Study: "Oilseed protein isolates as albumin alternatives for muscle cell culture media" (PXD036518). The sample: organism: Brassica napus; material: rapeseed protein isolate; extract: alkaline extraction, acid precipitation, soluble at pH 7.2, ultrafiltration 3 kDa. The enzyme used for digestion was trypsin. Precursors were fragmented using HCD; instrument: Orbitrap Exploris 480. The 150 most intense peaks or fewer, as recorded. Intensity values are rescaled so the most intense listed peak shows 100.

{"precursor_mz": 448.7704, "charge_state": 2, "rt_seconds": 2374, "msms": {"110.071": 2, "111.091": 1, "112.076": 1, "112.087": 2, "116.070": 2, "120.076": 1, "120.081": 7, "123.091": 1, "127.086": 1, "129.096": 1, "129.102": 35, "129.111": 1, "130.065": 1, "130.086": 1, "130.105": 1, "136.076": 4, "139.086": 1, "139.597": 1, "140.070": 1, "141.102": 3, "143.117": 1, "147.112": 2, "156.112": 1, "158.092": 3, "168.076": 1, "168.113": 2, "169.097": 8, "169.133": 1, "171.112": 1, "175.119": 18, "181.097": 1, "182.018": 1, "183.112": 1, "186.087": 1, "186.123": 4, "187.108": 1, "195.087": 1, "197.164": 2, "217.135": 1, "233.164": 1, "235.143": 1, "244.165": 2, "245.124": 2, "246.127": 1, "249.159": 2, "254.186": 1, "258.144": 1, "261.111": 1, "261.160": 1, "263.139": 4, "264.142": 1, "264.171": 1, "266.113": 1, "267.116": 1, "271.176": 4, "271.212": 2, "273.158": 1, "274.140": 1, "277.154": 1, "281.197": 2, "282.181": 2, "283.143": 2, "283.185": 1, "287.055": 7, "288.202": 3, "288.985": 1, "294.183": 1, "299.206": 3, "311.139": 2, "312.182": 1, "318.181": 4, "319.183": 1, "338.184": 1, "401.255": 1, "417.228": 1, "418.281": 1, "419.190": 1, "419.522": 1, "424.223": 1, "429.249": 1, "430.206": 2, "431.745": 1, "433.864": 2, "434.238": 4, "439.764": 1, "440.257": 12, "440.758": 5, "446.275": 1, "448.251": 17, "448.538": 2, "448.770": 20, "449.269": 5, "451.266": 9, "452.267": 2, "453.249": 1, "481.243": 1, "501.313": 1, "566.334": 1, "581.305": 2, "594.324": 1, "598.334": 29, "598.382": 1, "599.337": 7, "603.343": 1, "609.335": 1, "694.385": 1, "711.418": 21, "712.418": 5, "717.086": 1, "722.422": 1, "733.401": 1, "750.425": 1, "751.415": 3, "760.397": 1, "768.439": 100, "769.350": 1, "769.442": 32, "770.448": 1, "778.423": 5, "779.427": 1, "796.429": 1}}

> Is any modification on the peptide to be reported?
No, there is none to report.

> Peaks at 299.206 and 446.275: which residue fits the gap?
Between the peaks lies a gap of 147.069, matching phenylalanine (F), for which the residue mass is 147.068.

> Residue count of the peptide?
Residue count: 7.

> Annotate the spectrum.
  175.119 y1 +R
  288.202 y2 +L
  451.266 y3 +Y
  598.334 y4 +F
  711.418 y5 +L
  768.439 y6 +G
  186.123 b2 +KG
  299.206 b3 +L
  446.275 b4 +F
  609.335 b5 +Y
  722.422 b6 +L
  158.092 y1-NH3
  271.176 y2-NH3
  434.238 y3-NH3
  581.305 y4-NH3
  694.385 y5-NH3
  751.415 y6-NH3
  168.113 b2-H2O
  169.097 b2-NH3
  281.197 b3-H2O
  282.181 b3-NH3
  429.249 b4-NH3
  271.212 a3
  418.281 a4
  439.764 parent-H2O++
  440.257 parent-NH3++
  448.770 parent++
  143.117 int. GL-CO
  171.112 int. GL
  233.164 int. LF-CO
  249.159 int. YL-CO
  261.160 int. LF
  277.154 int. YL
  283.143 int. FY-CO
  311.139 int. FY
  318.181 int. GLF
  424.223 int. LFY
  481.243 int. GLFY
  112.087 Imm-R-NH3
  120.081 Imm-F
  136.076 Imm-Y
  283.185 b3-NH3 13C
  319.183 int. GLF 13C
  440.758 parent-NH3++ 13C
  449.269 parent++ 13C
  452.267 y3 13C
  599.337 y4 13C
  712.418 y5 13C
  769.442 y6 13C
  770.448 y6 13C2

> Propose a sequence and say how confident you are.
#1 KGLFYLR - 99%

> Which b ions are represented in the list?
b2, b3, b4, b5 and b6.

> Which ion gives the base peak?
For m/z 768.439, the assignment is y6: the last 6 residues (GLFYLR), charge 1+.

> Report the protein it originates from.
EGF-like calcium-binding domain-containing protein (HID58_058689, A0ABQ7ZRG1, Brassica napus), residues 550 to 556 (not unique: other genes encoding it, 3).

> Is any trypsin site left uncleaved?
The enzyme failed to cut after K1, giving a count of 1.